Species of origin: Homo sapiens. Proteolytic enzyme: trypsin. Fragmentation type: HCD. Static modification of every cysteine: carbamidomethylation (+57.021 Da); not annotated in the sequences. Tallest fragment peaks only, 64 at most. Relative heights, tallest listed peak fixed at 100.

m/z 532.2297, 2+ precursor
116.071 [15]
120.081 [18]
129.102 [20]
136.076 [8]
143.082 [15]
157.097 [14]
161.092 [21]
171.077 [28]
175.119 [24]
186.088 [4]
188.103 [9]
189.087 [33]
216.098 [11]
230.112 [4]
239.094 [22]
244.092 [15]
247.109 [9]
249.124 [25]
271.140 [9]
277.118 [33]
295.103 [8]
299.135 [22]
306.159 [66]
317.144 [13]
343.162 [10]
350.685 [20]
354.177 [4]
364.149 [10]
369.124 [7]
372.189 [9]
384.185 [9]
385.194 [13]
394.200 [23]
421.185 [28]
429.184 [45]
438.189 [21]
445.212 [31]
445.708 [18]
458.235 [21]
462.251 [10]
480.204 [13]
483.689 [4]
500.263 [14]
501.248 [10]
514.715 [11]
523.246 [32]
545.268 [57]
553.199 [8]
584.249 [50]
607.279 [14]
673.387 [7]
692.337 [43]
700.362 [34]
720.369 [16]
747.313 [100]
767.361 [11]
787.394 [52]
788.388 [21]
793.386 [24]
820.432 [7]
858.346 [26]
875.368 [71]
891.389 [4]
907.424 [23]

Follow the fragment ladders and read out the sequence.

The precursor m/z of 532.2297 at charge 2+ translates to a neutral mass of 1062.445 Da.

We read the y series from the C-terminus, starting from water plus a proton (19.018):
y1 175.119: +156.101 = R
y2 306.159: +131.040 = M
y3 421.185: +115.026 = D
y4 584.249: +163.064 = Y
y5 747.313: +163.064 = Y
y6 875.368: +128.055 = Q
Between the last y ion and the whole peptide (MH+): 188.08 = tentatively S + T, order unknown

b series from the N-terminal end, starting value H+ (1.007):
b2 189.087: +188.080 = tentatively G + M, or S + T, order unknown
b3 317.144: +128.057 = Q
b4 480.204: +163.060 = Y

Partial sequence: [188.080]QYYDMR.

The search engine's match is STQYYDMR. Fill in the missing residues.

The gap of 188.080 is ST, calculated 188.080.
Total: 1062.444 Da calculated, 1062.445 Da from the precursor.

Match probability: 0.99
What each peak is:
imm Y: 136.076
a2: 161.092
b2-H2O: 171.077
y1: 175.119
b2: 189.087
internal TQ: 230.112
b3-H2O: 299.135
y2: 306.159
b3: 317.144
y3: 421.185
y6-H2O++: 429.184
y6++: 438.189
b4: 480.204
y4: 584.249
y5: 747.313
y6-NH3: 858.346
y6: 875.368